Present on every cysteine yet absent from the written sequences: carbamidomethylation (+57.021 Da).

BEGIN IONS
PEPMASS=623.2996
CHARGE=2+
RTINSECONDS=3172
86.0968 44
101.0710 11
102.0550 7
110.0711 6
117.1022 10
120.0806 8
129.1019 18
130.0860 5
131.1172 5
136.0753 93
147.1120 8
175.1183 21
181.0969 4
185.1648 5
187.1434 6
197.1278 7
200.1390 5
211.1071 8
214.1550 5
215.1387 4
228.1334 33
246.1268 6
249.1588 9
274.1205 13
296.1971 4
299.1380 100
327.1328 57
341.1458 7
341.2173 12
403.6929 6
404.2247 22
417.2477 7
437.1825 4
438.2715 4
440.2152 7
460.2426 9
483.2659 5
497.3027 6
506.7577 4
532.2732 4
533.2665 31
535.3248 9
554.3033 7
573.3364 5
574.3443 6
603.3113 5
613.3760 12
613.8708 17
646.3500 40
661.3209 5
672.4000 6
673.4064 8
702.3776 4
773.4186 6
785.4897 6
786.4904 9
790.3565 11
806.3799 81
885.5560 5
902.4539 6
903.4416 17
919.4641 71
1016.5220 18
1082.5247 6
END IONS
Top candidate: YYICIEGTAR (prob. 99%)
Modified residues: only the fixed ones
Precursor mass error: -1.1 ppm
Cleavages seen: 7 of 9
Observed mass: 1244.585 Da
Peak annotations: 175.1183: y1, 404.2247: y4, 533.2665: y5, 646.3500: y6, 806.3799: y7, 403.6929: y7(2+), 919.4641: y8, 1082.5247: y9, 327.1328: b2, 440.2152: b3, 299.1380: a2, 246.1268: int(IC-CO), 274.1205: int(IC), 437.1825: int(YIC), 86.0968: imm(L/I), 102.0550: imm(E), 136.0753: imm(Y)
Apparently also in the isolation window: LTQEAVADLER (2+), giving 215.1387: b2, 417.2477: y3, 532.2732: y4, 603.3113: y5, 702.3776: y6, 902.4539: y8

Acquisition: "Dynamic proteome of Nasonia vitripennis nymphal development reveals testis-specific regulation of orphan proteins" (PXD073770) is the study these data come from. Sampled organism(s): Nasonia vitripennis. The peptides result from digestion with trypsin. Mass spectrometer: Q Exactive HF.